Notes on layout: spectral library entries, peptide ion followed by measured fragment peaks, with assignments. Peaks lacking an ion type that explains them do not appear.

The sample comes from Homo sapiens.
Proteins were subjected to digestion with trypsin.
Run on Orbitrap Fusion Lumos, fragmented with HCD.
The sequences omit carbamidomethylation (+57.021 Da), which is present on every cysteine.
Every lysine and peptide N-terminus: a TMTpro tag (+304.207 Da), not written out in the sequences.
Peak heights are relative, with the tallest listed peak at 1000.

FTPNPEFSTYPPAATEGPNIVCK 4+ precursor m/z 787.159
(120.081, 144) <imm. F>
(136.076, 112) <imm. Y>
(199.108, 112) <internal TP>
(212.103, 116) <internal PN>
(227.103, 307) <internal PE>
(266.150, 70) <internal PPA>
(269.124, 32) <internal GPN>
(305.215, 37) <whole tag>
(306.179, 64) <y2++>
(337.187, 69) <internal PPAA>
(374.171, 115) <internal PEF>
(438.198, 41) <internal PNPE>
(438.235, 66) <internal PPAAT>
(451.320, 228) <y1>
(452.284, 66) <b1>
(553.331, 331) <b2>
(567.277, 116) <internal PPAATE>
(611.351, 612) <y2>
(710.419, 356) <y3>
(736.433, 39) <a4>
(764.426, 1000) <b4>
(780.922, 63) <y12++>
(820.443, 30) <y13-H2O++>
(820.941, 47) <y13-NH3++>
(823.503, 53) <y4>
(829.449, 731) <y13++>
(990.521, 281) <b6>
(1034.596, 69) <y6>
(1091.619, 118) <y7>
(1137.588, 88) <b7>
(1220.664, 32) <y8>
(1307.656, 110) <b9-H2O>
(1321.707, 31) <y9>
(1325.669, 32) <b9>
(1470.720, 47) <b10-H2O>
(1488.730, 60) <b10>
Estimated probability: 0.99

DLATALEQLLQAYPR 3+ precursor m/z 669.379
(175.119, 147) <y1>
(200.103, 53) <internal QA>
(240.098, 162) <internal EQ-H2O>
(242.150, 94) <internal QL>
(243.134, 81) <internal LE>
(255.145, 200) <y2-NH3>
(258.109, 115) <internal EQ>
(272.172, 488) <y2>
(313.188, 47) <internal LQA>
(355.234, 45) <internal QLL>
(371.192, 75) <internal LEQ>
(418.209, 58) <y3-NH3>
(420.242, 105) <b1>
(435.235, 306) <y3>
(506.272, 285) <y4>
(533.327, 179) <b2>
(604.364, 299) <b3>
(617.305, 75) <y5-NH3>
(634.331, 513) <y5>
(687.401, 328) <b4-H2O>
(705.411, 329) <b4>
(747.415, 750) <y6>
(758.438, 197) <b5-H2O>
(776.448, 1000) <b5>
(860.499, 319) <y7>
(889.532, 352) <b6>
(971.535, 90) <y8-NH3>
(988.558, 359) <y8>
(1018.574, 267) <b7>
(1099.590, 69) <y9-H2O>
(1100.577, 67) <y9-NH3>
(1117.601, 334) <y9>
(1146.636, 154) <b8>
(1230.684, 82) <y10>
Estimated probability: 0.99

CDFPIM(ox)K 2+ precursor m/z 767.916
(305.214, 65) <whole tag>
(437.250, 24) <a1>
(451.320, 123) <y1>
(465.245, 61) <b1>
(534.357, 120) <y2-CH4SO>
(580.272, 391) <b2>
(598.356, 59) <y2>
(647.441, 24) <y3-CH4SO>
(699.346, 124) <a3>
(727.341, 263) <b3>
(735.917, 1000) <p-CH4SO++>
(744.494, 272) <y4-CH4SO>
(808.493, 126) <y4>
(824.394, 52) <b4>
(891.563, 152) <y5-CH4SO>
(909.483, 120) <a5>
(937.478, 141) <b5>
(955.561, 65) <y5>
(1006.589, 44) <y6-CH4SO>
(1020.515, 47) <b6-CH4SO>
(1084.516, 26) <b6>
Estimated probability: 0.99

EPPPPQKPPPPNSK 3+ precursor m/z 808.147
(195.112, 57) <internal PP>
(305.214, 175) <whole tag>
(375.228, 37) <y4++>
(406.262, 110) <a1>
(423.754, 222) <y5++>
(434.257, 884) <b1>
(451.320, 52) <y1>
(472.280, 165) <y6++>
(517.277, 94) <internal PPPPQ>
(520.807, 414) <y7++>
(531.310, 197) <b2>
(538.352, 62) <y2>
(599.030, 66) <y11+++>
(628.363, 45) <b3>
(631.380, 56) <y12+++>
(652.395, 45) <y3>
(663.731, 183) <y13+++>
(691.919, 693) <b7++>
(736.958, 51) <y8++>
(740.445, 101) <b8++>
(749.448, 206) <y4>
(755.474, 112) <internal PPQK>
(846.501, 697) <y5>
(849.515, 53) <y10++>
(852.527, 109) <internal PPPQK>
(898.041, 248) <y11++>
(943.554, 527) <y6>
(946.567, 140) <y12++>
(949.579, 437) <internal PPPPQK>
(950.524, 44) <b6>
(995.093, 434) <y13++>
(1040.607, 1000) <y7>
(1382.830, 100) <b7>
(1795.073, 49) <y11>
Estimated probability: 0.99

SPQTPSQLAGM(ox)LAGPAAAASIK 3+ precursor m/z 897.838
(392.246, 460) <b1>
(451.320, 861) <y1>
(564.404, 330) <y2>
(617.357, 324) <b3>
(651.436, 604) <y3>
(718.406, 1000) <b4>
(722.473, 519) <y4>
(793.510, 481) <y5>
(864.547, 279) <y6>
(1030.548, 318) <b7>
(1032.636, 462) <y8>
(1089.658, 476) <y9>
(1143.631, 302) <b8>
(1160.695, 195) <y10>
(1214.668, 332) <b9>
(1271.692, 138) <b10>
Estimated probability: 0.99